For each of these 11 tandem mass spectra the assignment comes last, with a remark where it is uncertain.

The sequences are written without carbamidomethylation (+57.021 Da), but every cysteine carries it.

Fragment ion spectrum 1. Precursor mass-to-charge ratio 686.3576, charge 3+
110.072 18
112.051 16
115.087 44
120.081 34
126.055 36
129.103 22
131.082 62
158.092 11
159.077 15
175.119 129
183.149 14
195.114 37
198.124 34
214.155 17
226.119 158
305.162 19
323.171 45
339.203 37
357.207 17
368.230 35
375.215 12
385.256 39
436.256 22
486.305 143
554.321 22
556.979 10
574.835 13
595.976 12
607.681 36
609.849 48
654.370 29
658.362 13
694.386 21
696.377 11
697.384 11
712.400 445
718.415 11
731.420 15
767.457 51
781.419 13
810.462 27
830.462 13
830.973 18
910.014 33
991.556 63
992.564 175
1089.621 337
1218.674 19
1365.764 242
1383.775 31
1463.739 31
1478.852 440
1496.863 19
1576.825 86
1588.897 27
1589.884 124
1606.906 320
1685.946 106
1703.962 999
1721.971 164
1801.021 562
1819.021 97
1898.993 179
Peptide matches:
* SAPPQLFARPLS(ph)PETPIR [99%]
Protein match: Uncharacterized protein (A0A913Y6X3)
Ions assigned: immonium F 120.081, a2 131.082, y1-NH3 158.092, b2 159.077, y1 175.119, PP internal 195.114, PQ-CO internal 198.124, PQ internal 226.119, PPQ internal 323.171, PQL internal 339.203, y3-NH3 368.230, FAR internal 375.215, y3 385.256, PPQL internal 436.256, y4 486.305, y11-H3PO4²⁺ 609.849, y6-H2O 694.386, y6 712.400, y7-H3PO4 781.419, y9-H3PO4 991.556, y12-H3PO4 1365.764, y12 1463.739, y13-H3PO4 1478.852, y13 1576.825, y14-H3PO4 1606.906, y15-H3PO4 1703.962, y16-H3PO4 1801.021, y16 1898.993

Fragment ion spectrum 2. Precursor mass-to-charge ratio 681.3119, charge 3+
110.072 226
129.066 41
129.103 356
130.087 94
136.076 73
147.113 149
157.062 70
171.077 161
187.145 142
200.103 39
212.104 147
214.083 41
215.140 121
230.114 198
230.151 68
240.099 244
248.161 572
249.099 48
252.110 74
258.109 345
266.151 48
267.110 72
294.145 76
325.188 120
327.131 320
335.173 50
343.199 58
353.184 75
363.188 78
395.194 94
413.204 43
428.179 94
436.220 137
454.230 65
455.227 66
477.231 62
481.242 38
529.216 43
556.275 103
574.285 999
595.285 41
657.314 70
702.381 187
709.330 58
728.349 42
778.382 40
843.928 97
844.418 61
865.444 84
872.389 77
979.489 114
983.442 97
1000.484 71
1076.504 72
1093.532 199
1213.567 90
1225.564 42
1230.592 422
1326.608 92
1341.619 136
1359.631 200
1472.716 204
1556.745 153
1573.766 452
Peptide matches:
* SS(ph)TLTLEHNNYKPNDTK [70%]
* S(ph)STLTLEHNNYKPNDTK [25%]
* SST(ph)LTLEHNNYKPNDTK [5%]
Positional isomers that this scan does not fully resolve.
Protein match: Uncharacterized protein (A0A913XSK5)
Ions assigned, taking the likeliest candidate: immonium H 110.072, y1-H2O 129.103, y1-NH3 130.087, immonium Y 136.076, y1 147.113, b2-H3PO4 157.062, TL-CO internal 187.145, PN internal 212.104, TL internal 215.140, y4-H2O²⁺ 230.114, y2-H2O 230.151, y2 248.161, EH-H2O internal 249.099, HN internal 252.110, b3-H3PO4 258.109, EH internal 267.110, PND internal 327.131, y3 363.188, PNDT internal 428.179, KPND internal 455.227, y4 477.231, y8-H2O²⁺ 481.242, HNNY internal 529.216, y5-H2O 556.275, y5 574.285, y6 702.381, y12-NH3²⁺ 728.349, y13-H2O²⁺ 778.382, y14²⁺ 843.928, y7 865.444, y8 979.489, y9-NH3 1076.504, y9 1093.532, y10-NH3 1213.567, y10 1230.592, y11-H2O 1341.619, y11 1359.631, y12 1472.716, y13-NH3 1556.745, y13 1573.766

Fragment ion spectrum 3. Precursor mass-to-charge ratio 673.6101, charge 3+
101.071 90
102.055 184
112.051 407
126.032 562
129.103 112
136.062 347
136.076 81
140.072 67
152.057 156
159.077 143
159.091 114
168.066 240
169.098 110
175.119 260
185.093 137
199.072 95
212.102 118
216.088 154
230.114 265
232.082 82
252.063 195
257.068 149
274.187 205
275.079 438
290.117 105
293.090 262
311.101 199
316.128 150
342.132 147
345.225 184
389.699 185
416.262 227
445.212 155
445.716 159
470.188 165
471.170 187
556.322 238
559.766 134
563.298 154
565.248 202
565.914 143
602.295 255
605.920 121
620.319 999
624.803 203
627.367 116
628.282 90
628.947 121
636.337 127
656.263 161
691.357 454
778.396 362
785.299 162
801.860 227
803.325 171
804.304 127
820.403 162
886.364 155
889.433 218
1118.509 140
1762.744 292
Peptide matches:
* QTEEWETQS(ph)EAGM(ox)AAVR [95%]
Protein match: Rootletin-like coiled-coil domain-containing protein (A0A913X998)
Ions assigned: a1 101.071, immonium E 102.055, immonium W 159.091, y1 175.119, b2-H2O 212.102, b2 230.114, y2 274.187, M(ox)AA internal 290.117, EW internal 316.128, b3-NH3 342.132, y3 345.225, y4 416.262, y9-H3PO4²⁺ 445.212, y9-H3PO4²⁺ iso1 445.716, b4-H2O 470.188, b4-NH3 471.170, y6-CH4SO 556.322, y11-H3PO4²⁺ 559.766, y5 563.298, y6 620.319, b5-H2O 656.263, y7 691.357, b6 803.325, y8 820.403, b7-H2O 886.364

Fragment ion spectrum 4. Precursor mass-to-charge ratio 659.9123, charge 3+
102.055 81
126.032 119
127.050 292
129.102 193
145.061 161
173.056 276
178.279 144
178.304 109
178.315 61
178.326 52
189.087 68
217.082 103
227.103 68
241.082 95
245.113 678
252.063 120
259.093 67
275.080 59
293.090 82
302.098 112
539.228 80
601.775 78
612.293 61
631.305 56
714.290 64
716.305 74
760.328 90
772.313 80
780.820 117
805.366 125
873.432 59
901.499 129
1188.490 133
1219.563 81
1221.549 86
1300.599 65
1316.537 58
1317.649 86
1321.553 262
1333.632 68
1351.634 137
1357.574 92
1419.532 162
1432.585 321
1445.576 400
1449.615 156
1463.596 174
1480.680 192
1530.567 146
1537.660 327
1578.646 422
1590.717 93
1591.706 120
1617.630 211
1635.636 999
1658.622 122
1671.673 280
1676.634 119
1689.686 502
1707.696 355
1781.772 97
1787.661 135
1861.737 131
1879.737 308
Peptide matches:
* GDEEQNDRTSRS(ph)PT(ph)PE [60%]
* GDEEQNDRTS(ph)RSPT(ph)PE [15%]
* GDEEQNDRTS(ph)RS(ph)PTPE [5%]
* GDEEQNDRT(ph)SRSPT(ph)PE [5%]
Positional isomers that this scan does not fully resolve.
Protein match: Serine/arginine-rich splicing factor 10 (A0A913XQ36)
Ions assigned, taking the likeliest candidate: immonium E 102.055, a2 145.061, b2 173.056, y2-H2O 227.103, y2 245.113, b3 302.098, y11-H3PO4 1321.553, b12-H3PO4 1357.574, y11 1419.532, y12-H3PO4 1449.615, y12-NH3 1530.567, y13-H3PO4 1578.646, b14-H3PO4 1635.636, y13-H2O 1658.622, y13 1676.634, y14-H3PO4 1707.696, y14-H2O 1787.661

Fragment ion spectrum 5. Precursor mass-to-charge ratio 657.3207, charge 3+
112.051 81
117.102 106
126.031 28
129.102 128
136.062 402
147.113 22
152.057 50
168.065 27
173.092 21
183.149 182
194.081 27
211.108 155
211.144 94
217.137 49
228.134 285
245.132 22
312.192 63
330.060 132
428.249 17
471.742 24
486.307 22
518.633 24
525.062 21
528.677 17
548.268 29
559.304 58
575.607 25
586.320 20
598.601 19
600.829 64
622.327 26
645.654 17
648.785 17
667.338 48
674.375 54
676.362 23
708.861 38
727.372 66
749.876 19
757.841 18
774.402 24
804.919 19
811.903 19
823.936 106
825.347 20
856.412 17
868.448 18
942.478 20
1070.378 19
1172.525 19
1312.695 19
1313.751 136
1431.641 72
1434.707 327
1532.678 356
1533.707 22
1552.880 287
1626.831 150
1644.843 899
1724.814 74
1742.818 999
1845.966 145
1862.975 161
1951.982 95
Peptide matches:
* VQPITGTTSES(ph)LKGSQEK [60%]
* VQPITGTTS(ph)ESLKGSQEK [25%]
Positional isomers that this scan does not fully resolve.
Protein match: Uncharacterized protein (A0A913X089)
Ions assigned, taking the likeliest candidate: y1-H2O 129.102, y1 147.113, PI-CO internal 183.149, b2-NH3 211.108, PI internal 211.144, b2 228.134, PIT internal 312.192, y5 548.268, y13-H3PO4²⁺ 667.338, y6 676.362, y14-H2O²⁺ 757.841, y15-H3PO4²⁺ 774.402, b9-NH3 868.448, y10 1172.525, y13 1431.641, y14-H3PO4 1434.707, y14 1532.678, y16-H3PO4 1644.843, y16-H2O 1724.814, y16 1742.818

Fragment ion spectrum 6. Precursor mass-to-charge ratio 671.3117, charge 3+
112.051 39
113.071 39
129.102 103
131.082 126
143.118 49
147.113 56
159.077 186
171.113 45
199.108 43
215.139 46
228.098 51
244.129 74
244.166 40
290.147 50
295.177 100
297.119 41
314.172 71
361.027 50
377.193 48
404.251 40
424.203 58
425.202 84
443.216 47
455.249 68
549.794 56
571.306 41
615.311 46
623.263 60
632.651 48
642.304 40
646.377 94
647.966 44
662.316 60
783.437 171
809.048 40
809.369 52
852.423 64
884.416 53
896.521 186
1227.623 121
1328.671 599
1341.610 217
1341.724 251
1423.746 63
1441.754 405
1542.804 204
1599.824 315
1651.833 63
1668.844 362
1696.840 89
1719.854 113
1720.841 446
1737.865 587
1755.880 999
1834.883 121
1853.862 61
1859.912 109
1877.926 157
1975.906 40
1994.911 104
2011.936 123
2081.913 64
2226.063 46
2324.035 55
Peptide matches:
* ASS(ph)SGTLTESDIHLEKEK [60%]
* ASSS(ph)GTLTESDIHLEKEK [30%]
Positional isomers that this scan does not fully resolve.
Protein match: Uncharacterized protein (A0A913YJ84)
Ions assigned, taking the likeliest candidate: y1-H2O 129.102, a2 131.082, y1 147.113, b2 159.077, TL internal 215.139, b3-H3PO4 228.098, y3 404.251, y9²⁺ 549.794, y5 646.377, y6 783.437, b17-H3PO4²⁺ 884.416, y7 896.521, y10 1227.623, y11 1328.671, y12-H2O 1423.746, y12 1441.754, y13 1542.804, y14 1599.824, y15-H2O 1668.844, y16-H3PO4 1755.880, y16 1853.862, parent 2011.936

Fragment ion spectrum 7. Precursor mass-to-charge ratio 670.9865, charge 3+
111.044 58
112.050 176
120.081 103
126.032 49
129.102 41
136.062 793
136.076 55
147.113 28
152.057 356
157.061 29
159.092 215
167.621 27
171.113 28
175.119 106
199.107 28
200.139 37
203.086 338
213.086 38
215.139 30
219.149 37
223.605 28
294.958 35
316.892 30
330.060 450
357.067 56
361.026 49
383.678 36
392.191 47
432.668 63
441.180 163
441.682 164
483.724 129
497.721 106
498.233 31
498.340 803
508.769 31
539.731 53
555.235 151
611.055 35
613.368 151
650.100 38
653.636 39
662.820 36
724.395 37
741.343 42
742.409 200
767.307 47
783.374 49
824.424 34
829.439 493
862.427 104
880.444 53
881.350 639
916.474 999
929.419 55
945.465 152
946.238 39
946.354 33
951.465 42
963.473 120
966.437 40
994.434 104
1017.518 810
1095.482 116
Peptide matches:
* LSRS(ph)NENITSSEDPLLR [50%]
* LS(ph)RSNENITSSEDPLLR [50%]
Positional isomers that this scan does not fully resolve.
Protein match: Uncharacterized protein (A0A913YMR2)
Ions assigned, taking the likeliest candidate: y1 175.119, DP internal 213.086, IT internal 215.139, b7-H3PO4²⁺ 392.191, b7-NH3²⁺ 432.668, b7²⁺ 441.180, b7²⁺ iso1 441.682, b8²⁺ 497.721, y4 498.340, b9-NH3²⁺ 539.731, y5 613.368, y6-H2O 724.395, y6 742.409, b6 767.307, b7-H3PO4 783.374, y7 829.439, b7 881.350, y8 916.474, a8 966.437, b8 994.434, y9 1017.518, b9 1095.482

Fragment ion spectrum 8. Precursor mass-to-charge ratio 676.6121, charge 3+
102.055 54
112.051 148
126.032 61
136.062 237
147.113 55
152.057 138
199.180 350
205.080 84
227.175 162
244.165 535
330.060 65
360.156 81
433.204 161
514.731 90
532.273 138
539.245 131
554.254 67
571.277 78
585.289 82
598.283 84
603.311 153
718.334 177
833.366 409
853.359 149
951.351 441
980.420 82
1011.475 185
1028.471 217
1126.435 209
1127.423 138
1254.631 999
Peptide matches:
* (ac)-SGS(ph)PKENEPFDDAVEER [75%]
* (ac)-S(ph)GSPKENEPFDDAVEER [15%]
Positional isomers that this scan does not fully resolve.
Protein match: Histone-binding protein RBBP4-like N-terminal domain-containing protein (A0A913XGH7)
Ions assigned, taking the likeliest candidate: a1 102.055, PFD internal 360.156, y3 433.204, y4 532.273, y9²⁺ 539.245, y5-H2O 585.289, PKENE internal 598.283, y5 603.311, y6 718.334, y7 833.366, b8-H3PO4 853.359, b8 951.351, y8 980.420

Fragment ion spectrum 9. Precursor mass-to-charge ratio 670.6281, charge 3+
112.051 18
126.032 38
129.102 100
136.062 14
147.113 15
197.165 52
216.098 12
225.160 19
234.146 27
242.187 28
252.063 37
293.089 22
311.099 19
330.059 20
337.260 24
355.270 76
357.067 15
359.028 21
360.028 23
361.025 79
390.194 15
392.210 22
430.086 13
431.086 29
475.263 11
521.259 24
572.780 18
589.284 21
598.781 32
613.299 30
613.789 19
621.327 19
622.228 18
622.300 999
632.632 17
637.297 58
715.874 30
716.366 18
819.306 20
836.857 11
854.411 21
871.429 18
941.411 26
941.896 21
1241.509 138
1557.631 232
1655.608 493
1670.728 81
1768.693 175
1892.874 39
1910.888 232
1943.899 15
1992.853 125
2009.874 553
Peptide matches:
* KLIPSTGHDS(ph)EEDEASSK [70%]
* KLIPS(ph)TGHDSEEDEASSK [15%]
* KLIPST(ph)GHDSEEDEASSK [5%]
Positional isomers that this scan does not fully resolve.
Protein match: Rho GTPase-activating protein 26 (A0A913YFY7)
Ions assigned, taking the likeliest candidate: y1-H2O 129.102, y1 147.113, b2-NH3 225.160, y2 234.146, b2 242.187, b3-H2O 337.260, b3 355.270, y4 392.210, b9²⁺ 475.263, y5 521.259, y15-H2O²⁺ 819.306, y15-H3PO4 1557.631, y15 1655.608, y16-H3PO4 1670.728, y16 1768.693, parent 2009.874

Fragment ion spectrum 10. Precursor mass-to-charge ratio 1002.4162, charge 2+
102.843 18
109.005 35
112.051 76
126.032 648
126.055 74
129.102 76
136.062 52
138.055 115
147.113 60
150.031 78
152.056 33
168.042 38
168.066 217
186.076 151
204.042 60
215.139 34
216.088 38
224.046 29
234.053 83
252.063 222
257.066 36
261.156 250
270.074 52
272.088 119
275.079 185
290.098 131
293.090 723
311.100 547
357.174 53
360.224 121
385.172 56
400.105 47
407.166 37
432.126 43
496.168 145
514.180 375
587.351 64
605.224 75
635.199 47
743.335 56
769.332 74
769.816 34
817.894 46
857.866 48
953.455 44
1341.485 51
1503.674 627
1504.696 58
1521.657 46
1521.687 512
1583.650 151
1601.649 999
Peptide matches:
* SDSLPGSM(ox)TDS(ph)NENIVNK [60%]
* SDSLPGSM(ox)T(ph)DSNENIVNK [20%]
* SDSLPGS(ph)M(ox)TDSNENIVNK [10%]
Positional isomers that this scan does not fully resolve.
Protein match: SH3 domain-containing protein (A0A913XVW7)
Ions assigned, taking the likeliest candidate: y1-H2O 129.102, y1 147.113, y2 261.156, b3-H2O 272.088, b3 290.098, ENI internal 357.174, y3 360.224, b4-H2O 385.172, y5 587.351, PGSM(ox)TD internal 605.224, y15²⁺ 857.866, y14-H3PO4 1503.674, y14-H2O 1583.650, y14 1601.649

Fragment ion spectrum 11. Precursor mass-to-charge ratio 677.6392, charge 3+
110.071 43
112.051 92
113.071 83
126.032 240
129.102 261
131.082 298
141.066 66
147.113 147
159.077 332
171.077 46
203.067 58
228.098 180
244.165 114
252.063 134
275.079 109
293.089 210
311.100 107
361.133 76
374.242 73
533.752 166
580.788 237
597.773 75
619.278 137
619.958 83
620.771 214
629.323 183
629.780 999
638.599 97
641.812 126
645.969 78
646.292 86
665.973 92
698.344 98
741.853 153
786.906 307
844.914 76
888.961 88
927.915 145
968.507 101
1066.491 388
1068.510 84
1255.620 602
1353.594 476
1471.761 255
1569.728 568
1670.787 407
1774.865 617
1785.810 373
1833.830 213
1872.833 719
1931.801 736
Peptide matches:
* GTSDTSSNSKPTNS(ph)NVNLK [80%]
* GTSDTSSNSKPT(ph)NSNVNLK [15%]
Positional isomers that this scan does not fully resolve.
Protein match: Ras-related protein Rab-25 (A0A913WUC1)
Ions assigned, taking the likeliest candidate: y1-H2O 129.102, a2 131.082, b2-H2O 141.066, y1 147.113, b2 159.077, SD internal 203.067, b3-H2O 228.098, b4 361.133, y3 374.242, y9²⁺ 533.752, y12²⁺ 698.344, y13²⁺ 741.853, y15-H3PO4²⁺ 786.906, y17-H2O²⁺ 927.915, y9-H3PO4 968.507, y9 1066.491, y14-H3PO4 1471.761, y14 1569.728, y15 1670.787, y17-H3PO4 1774.865, y16 1785.810, y17 1872.833

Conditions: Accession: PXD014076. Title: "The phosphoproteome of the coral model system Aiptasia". This sample is of Exaiptasia diaphana origin. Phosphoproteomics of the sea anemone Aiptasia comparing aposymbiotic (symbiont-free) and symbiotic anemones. Digestion enzyme: trypsin. Fragment peaks have been charge-reduced to 1+ wherever their charge could be determined.